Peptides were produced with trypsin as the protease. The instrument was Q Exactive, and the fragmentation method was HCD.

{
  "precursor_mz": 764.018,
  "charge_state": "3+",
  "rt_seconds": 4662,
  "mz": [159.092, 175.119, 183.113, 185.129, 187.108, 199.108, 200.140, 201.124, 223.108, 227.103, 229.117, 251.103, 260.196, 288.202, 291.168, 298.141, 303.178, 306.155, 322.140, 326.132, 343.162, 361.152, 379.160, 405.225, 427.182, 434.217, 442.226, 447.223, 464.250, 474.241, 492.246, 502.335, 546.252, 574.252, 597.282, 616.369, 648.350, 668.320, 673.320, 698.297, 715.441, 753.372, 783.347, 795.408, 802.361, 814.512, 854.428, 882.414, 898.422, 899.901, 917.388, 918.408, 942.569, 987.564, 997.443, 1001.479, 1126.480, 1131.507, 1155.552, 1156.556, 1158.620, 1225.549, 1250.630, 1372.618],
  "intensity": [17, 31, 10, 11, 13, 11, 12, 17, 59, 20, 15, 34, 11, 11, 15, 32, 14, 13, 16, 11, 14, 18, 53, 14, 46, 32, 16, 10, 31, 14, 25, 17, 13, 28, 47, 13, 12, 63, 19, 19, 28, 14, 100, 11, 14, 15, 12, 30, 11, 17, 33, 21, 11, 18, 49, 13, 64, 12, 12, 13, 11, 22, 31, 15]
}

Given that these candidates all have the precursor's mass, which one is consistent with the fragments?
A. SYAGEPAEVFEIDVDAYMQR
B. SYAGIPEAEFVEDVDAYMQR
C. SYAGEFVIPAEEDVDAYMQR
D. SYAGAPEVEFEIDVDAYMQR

Answer B: SYAGIPEAEFVEDVDAYMQR. How many b and y ions match? 11 for A, 16 for B, 12 for C and 11 for D.

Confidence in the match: 0.99
Labelled peaks:
y1: 175.119
PE-CO internal: 199.108
VE-CO internal: 201.124
a2: 223.108
PE internal: 227.103
VE internal: 229.117
b2: 251.103
PEA internal: 298.141
y2: 303.178
b3: 322.140
b4-H2O: 361.152
b4: 379.160
PEAE internal: 427.182
y3: 434.217
AEFV internal: 447.223
a5: 464.250
b5-H2O: 474.241
b5: 492.246
PEAEF internal: 574.252
y4: 597.282
y5: 668.320
PEAEFV internal: 673.320
y6: 783.347
y7: 882.414
y15 2+: 899.901
y8: 997.443
y9: 1126.480
y10: 1225.549
y11: 1372.618